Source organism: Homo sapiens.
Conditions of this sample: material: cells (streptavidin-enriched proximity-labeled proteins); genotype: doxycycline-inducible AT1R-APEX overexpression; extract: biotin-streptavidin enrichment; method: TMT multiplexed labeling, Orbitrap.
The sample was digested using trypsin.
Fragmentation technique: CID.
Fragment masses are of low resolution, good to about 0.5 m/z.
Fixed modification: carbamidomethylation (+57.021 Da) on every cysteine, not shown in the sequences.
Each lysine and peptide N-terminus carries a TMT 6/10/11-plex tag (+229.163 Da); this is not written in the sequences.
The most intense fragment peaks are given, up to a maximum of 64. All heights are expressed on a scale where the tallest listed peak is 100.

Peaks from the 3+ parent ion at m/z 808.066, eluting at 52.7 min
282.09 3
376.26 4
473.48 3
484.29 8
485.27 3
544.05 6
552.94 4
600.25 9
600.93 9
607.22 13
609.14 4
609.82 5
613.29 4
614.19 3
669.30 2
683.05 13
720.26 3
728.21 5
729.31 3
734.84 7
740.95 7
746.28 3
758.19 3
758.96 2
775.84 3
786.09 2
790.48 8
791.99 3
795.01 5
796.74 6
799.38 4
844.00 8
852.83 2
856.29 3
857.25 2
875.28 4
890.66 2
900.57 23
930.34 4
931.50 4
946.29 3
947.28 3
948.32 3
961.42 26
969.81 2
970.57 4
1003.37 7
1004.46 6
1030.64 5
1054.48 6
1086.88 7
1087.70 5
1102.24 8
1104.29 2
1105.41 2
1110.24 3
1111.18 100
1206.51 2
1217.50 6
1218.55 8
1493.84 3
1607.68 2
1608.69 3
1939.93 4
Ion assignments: 484.29 -> y5, 930.34 -> y9, 746.28 -> b4, 875.28 -> b5 +E, 946.29 -> b6 +A, 1003.37 -> b7 +G, 1104.29 -> b8 +T, 1217.50 -> b9 +L, 683.05 -> b10²⁺ +F, 1607.68 -> b12 +QD, 852.83 -> b13²⁺ +P, 969.81 -> b15²⁺ +SF, 613.29 -> y6-H2O, 728.21 -> b4-H2O, 600.25 -> b9-H2O²⁺, 844.00 -> b13-H2O²⁺, 961.42 -> b15-H2O²⁺ or b15-NH3²⁺, 485.27 -> y5 iso1
Interpretation: NECLEAGTLFQDPSFPAIPS (prob. 90%)
Elemental formula: C105[13C]4H165N24[15N]O35S
Calculated monoisotopic mass: 2421.1725 Da
Matched intensity: 26%
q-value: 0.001
Protein: Calpain-2 catalytic subunit (CAPN2, P17655)
Protein positions: 37-56
Taxon: Homo sapiens
Neutral mass: 2421.176 Da